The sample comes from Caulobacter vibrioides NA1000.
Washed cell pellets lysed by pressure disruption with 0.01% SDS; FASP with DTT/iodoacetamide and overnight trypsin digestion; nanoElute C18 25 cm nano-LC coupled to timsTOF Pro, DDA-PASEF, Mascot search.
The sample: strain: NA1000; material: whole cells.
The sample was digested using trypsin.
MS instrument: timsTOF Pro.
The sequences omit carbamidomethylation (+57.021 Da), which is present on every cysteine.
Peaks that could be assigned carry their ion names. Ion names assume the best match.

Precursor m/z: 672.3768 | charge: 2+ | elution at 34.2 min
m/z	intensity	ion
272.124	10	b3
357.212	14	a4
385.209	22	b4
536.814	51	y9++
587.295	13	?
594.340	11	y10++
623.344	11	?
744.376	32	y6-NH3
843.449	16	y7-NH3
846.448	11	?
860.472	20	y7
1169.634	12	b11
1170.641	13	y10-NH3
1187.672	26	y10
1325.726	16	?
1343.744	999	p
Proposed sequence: VGDIVVAFRPDR (confidence 0.90)
Modified residues: none
Monoisotopic mass: 1342.7357 Da
Cleavages seen: 5 of 11
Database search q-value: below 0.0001
Protein's organism: Caulobacter vibrioides
Measured neutral mass: 1342.739 Da